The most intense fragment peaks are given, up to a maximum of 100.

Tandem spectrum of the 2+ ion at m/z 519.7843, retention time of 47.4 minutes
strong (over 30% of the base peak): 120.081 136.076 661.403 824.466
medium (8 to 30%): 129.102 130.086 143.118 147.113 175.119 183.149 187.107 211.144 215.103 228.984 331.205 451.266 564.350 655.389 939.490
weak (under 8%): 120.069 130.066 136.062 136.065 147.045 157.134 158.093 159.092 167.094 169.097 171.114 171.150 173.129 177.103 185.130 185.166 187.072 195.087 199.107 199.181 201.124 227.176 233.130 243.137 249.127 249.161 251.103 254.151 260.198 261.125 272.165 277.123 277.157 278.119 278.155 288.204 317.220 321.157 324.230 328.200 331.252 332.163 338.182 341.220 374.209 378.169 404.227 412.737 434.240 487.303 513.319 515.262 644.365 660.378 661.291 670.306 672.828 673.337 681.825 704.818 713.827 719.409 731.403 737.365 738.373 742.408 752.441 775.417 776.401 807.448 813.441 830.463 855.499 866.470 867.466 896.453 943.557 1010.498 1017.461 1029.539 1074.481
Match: VDYPLIYR
Confidence: very strong, 99%
Other possibilities: none found
Chemical formula: C50H75N11O13
Precursor error: -0.5 ppm
Share of listed intensity explained: 59%
Backbone bonds with an ion: 7 of 7
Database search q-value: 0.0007
Precursor neutral mass: 1037.554 Da
Explained peaks:
136.076 → imm(Y)
158.093 → y1-NH3
175.119 → y1
183.149 → internal PL-CO
187.107 → a2
199.181 → internal LI-CO
211.144 → internal PL
215.103 → b2
227.176 → internal LI
233.130 → internal YP-CO
249.161 → internal IY-CO
261.125 → internal YP
277.157 → internal IY
321.157 → y2-NH3
324.230 → internal PLI
331.205 → y5²⁺
338.182 → y2
374.209 → internal YPL
378.169 → b3
404.227 → y6-NH3²⁺
412.737 → y6²⁺
434.240 → y3-NH3
451.266 → y3
564.350 → y4
661.403 → y5
824.466 → y6
939.490 → y7

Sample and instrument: Experimental condition: organism: Metallosphaera javensis and Candidatus Micrarchaeota ARM-1; material: whole cells; treatment: co-culture with symbiont ARM-1. The protease used was trypsin. How were the spectra acquired? On Orbitrap Exploris 480, using HCD.